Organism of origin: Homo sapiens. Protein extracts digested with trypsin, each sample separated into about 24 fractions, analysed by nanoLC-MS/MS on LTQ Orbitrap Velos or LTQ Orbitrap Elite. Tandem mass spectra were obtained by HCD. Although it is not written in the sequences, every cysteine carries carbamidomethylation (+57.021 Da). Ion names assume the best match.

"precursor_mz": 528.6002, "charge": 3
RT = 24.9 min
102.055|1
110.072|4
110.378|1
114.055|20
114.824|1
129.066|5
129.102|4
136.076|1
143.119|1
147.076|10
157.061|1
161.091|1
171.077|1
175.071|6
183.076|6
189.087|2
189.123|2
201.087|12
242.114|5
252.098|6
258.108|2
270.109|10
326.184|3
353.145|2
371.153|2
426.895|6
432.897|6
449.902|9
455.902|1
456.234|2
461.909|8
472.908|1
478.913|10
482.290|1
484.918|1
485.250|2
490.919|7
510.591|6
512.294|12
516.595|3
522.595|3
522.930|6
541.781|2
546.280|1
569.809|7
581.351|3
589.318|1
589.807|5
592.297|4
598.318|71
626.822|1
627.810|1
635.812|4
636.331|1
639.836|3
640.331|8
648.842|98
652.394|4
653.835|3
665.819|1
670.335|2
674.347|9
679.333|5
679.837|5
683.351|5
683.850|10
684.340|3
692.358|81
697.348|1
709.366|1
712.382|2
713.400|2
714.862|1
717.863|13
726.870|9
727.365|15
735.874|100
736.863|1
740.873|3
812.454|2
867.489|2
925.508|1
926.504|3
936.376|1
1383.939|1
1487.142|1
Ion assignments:
| m/z | ion |
|---|---|
| 189.123 | y2 +GL |
| 326.184 | y3 +H |
| 581.351 | y5 +VR |
| 652.394 | y6 +A |
| 512.294 | y9++ +RSQ |
| 569.809 | y10++ +D |
| 598.318 | y11++ +G |
| 648.842 | y12++ +T |
| 432.897 | y12+++ |
| 692.358 | y13++ +S |
| 461.909 | y13+++ |
| 735.874 | y14++ +S |
| 490.919 | y14+++ |
| 114.055 | b1 +(ac)-A |
| 201.087 | b2 +S |
| 589.318 | y11-H2O++ |
| 589.807 | y11-NH3++ |
| 639.836 | y12-H2O++ |
| 640.331 | y12-NH3++ |
| 683.351 | y13-H2O++ |
| 683.850 | y13-NH3++ |
| 726.870 | y14-H2O++ |
| 727.365 | y14-NH3++ |
| 183.076 | b2-H2O |
| 270.109 | b3-H2O |
| 371.153 | b4-H2O |
| 522.595 | parent-H2O+++ |
| 522.930 | parent-NH3+++ |
| 147.076 | internal SS-CO |
| 157.061 | internal SS-H2O |
| 161.091 | internal ST-CO |
| 171.077 | internal ST-H2O |
| 175.071 | internal SS |
| 189.087 | internal ST |
| 110.072 | Imm-H |
Hits:
* (ac)-ASSTGDRSQAVRHGL | 0.99
Calculated monoisotopic mass: 1582.7812 Da
Precursor error: -1.5 ppm
Protein match: Alanine aminotransferase 1 (GPT, P24298)
Measured neutral mass: 1582.779 Da
Order not shown by the fragments: R7-Q9, V11-R12, G14-L15